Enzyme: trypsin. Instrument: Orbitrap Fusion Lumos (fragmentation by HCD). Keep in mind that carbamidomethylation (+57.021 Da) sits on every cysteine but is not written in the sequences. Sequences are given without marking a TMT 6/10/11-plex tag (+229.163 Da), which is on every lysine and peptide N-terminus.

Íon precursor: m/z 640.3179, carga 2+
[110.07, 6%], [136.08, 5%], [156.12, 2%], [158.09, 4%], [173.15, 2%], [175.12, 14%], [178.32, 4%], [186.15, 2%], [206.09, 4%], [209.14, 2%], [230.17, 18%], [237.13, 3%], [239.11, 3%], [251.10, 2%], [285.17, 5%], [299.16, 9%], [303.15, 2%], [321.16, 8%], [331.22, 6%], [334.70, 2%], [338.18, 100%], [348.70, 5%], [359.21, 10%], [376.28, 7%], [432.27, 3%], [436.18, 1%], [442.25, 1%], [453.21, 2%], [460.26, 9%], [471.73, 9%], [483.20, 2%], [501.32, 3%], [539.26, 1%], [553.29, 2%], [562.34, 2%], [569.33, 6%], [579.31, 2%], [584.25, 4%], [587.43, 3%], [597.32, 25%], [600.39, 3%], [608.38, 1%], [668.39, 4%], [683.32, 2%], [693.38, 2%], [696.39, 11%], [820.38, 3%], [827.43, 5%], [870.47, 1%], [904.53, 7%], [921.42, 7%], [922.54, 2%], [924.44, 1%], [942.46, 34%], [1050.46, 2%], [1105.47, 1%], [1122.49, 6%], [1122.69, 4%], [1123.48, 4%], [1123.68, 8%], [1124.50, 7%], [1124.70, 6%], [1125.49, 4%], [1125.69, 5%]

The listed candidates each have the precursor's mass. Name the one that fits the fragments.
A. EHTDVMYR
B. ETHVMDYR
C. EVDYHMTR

The answer is B. The b and y ion matches total 8 for A, 15 for B and 3 for C.

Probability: 0.99
Explained peaks: {"338.18": "y2", "942.46": "b6", "597.32": "b3", "230.17": "tag ion", "175.12": "y1", "696.39": "b4", "359.21": "b1", "460.26": "b2", "471.73": "b6(2+)", "321.16": "y2-NH3", "921.42": "y7", "331.22": "a1", "569.33": "a3", "110.07": "Imm-H", "136.08": "Imm-Y", "348.70": "b4(2+)", "827.43": "b5", "584.25": "y4", "668.39": "a4", "158.09": "y1-NH3", "820.38": "y6", "239.11": "internal-TH", "237.13": "internal-HV", "432.27": "a2", "579.31": "b3-H2O", "683.32": "y5", "209.14": "internal-HV-CO", "483.20": "internal-HVMD", "453.21": "y3", "436.18": "y3-NH3", "442.25": "b2-H2O", "924.44": "b6-H2O"}